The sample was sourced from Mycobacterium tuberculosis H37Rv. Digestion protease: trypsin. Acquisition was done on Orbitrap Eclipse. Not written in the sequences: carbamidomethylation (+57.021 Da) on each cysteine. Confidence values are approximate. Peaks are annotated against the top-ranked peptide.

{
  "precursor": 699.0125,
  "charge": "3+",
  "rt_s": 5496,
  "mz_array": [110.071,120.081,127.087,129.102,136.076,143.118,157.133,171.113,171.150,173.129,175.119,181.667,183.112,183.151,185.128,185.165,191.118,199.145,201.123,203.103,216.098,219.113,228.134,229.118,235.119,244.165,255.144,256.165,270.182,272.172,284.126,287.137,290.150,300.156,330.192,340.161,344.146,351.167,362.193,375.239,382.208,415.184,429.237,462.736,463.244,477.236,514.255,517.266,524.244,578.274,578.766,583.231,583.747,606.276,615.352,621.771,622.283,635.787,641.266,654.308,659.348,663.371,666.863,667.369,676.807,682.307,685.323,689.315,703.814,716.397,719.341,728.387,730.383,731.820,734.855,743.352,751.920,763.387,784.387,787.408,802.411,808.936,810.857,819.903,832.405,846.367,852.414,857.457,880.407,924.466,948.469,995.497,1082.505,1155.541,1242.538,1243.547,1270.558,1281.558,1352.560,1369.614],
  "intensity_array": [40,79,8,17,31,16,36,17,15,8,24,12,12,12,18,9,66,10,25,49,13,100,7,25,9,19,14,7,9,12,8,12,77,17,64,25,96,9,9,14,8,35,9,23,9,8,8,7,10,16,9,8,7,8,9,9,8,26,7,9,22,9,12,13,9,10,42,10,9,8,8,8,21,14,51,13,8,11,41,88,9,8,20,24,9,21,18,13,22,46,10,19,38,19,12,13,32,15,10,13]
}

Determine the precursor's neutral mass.
Subtract 1.00728 from the m/z and multiply the result by 3: 2094.016 Da.

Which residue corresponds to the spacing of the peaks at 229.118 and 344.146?
Gap of 115.028 observed, consistent with residue mass 115.027 for aspartate (D).

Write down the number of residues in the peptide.
21 residues.

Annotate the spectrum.
175.119	y1
272.172	y2
659.348	y7
730.383	y8
787.408	y9
924.466	y10
462.736	y10 2+
995.497	y11
1155.541	y12
578.274	y12 2+
1270.558	y13
635.787	y13 2+
1369.614	y14
685.323	y14 2+
734.855	y15 2+
784.387	y16 2+
819.903	y17 2+
229.118	b2
344.146	b3
255.144	y2-NH3
676.807	y14-NH3 2+
1082.505	b10-H2O
832.405	b17-H2O 2+
201.123	a2
270.182	internal AVV
287.137	internal GAAS
300.156	internal DLA
415.184	internal DDLA
110.071	imm. H

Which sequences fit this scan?
- LDDLAVVVDCAHGAASSAAPR (high, 99%)

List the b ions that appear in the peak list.
b2 and b3.

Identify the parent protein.
Phosphoglucosamine mutase (glmM, P9WN41), residues 174 to 194.

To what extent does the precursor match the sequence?
The expected m/z is 699.0127, making the error -0.3 ppm.

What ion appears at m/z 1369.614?
The peak at m/z 1369.614 is the ion y14, which here means the last 14 residues (VDCAHGAASSAAPR), charge 1+.